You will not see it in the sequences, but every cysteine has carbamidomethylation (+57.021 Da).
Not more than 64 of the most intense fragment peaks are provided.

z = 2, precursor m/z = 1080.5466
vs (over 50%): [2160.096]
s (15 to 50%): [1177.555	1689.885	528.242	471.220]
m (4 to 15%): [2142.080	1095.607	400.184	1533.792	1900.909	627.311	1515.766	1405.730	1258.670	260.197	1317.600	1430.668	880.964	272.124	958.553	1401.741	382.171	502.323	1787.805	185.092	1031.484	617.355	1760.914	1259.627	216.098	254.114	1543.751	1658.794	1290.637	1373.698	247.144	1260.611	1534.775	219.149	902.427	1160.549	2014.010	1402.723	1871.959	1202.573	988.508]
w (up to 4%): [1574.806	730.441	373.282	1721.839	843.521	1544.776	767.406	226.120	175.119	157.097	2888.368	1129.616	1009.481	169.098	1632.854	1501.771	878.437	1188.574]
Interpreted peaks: 260.20 = y2 | 373.28 = y3 | 502.32 = y4 | 617.36 = y5 | 730.44 = y6 | 843.52 = y7 | 958.55 = y8 | 1095.61 = y9 | 1258.67 = y10 | 1405.73 = y11 | 1533.79 = y12 | 767.41 = y12++ | 1632.85 = y13 | 1689.89 = y14 | 1760.91 = y15 | 880.96 = y15++ | 988.51 = y17++ | 185.09 = b2 | 272.12 = b3 | 400.18 = b4 | 471.22 = b5 | 528.24 = b6 | 627.31 = b7 | 902.43 = b9 | 1202.57 = b11 | 1317.60 = b12 | 1430.67 = b13 | 1543.75 = b14 | 1658.79 = b15 | 1787.81 = b16 | 1900.91 = b17 | 2014.01 = b18 | 1515.77 = y12-H2O | 1871.96 = y16-NH3 | 254.11 = b3-H2O | 382.17 = b4-H2O | 157.10 = a2 | 2160.10 = precursor | 216.10 = int SQ
Leading candidate: (fo)-GVSQAGVQFYHDLIDELIK, 85%
Molecular formula: C98H150N24O31; Monoisotopic mass: 2159.0899 Da; Explained intensity: 74%; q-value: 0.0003; Neutral mass: 2159.079 Da

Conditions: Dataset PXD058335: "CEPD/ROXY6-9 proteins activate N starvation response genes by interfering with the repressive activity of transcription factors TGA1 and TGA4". Organism(s): Arabidopsis thaliana. Conditions of this sample: strain: Col-0; material: root; treatment: biotin 150 µM, 1 h; extract: streptavidin pull-down of biotinylated proteins. Proteolysis was carried out with trypsin. Data were collected on Q Exactive HF. Fragments with a clear isotope pattern were recalculated as singly charged ions.